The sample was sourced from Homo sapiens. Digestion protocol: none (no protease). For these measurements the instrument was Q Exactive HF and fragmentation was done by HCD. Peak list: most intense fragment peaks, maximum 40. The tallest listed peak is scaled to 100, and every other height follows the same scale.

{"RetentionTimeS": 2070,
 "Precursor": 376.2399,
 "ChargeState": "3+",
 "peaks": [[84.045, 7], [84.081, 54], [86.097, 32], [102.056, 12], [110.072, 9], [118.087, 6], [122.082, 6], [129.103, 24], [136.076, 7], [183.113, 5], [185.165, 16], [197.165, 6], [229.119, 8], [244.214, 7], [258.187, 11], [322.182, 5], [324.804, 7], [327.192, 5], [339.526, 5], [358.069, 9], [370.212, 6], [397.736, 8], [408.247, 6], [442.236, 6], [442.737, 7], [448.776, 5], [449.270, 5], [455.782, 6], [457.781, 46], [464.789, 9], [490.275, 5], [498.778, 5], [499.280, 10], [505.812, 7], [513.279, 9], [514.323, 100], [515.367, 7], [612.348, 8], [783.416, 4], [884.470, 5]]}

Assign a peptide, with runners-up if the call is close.
1) VLQRDLRKV: confident, 99%

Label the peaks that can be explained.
[(514.323, "y_8^2+"), (84.081, "K-NH3 immonium"), (457.781, "y_7^2+"), (86.097, "L/I immonium"), (185.165, "a_2"), (258.187, "y_4^2+"), (513.279, "internal-LQRD"), (612.348, "b_5"), (229.119, "internal-DL"), (505.812, "y_8-NH3^2+"), (515.367, "y_4"), (84.045, "Q-NH3 immonium"), (118.087, "y_1"), (449.270, "y_7-NH3^2+"), (448.776, "y_7-H2O^2+")]

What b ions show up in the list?
b5.

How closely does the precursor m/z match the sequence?
Theoretical m/z = 376.2400, thus error = -0.3 ppm.

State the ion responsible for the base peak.
The ion y_8^2+ gives the peak at m/z 514.323; it corresponds to the last 8 residues (LQRDLRKV), charge 2+.

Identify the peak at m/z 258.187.
The ion observed at m/z 258.187 is y_4^2+. It represents the last 4 residues (LRKV), charge 2+.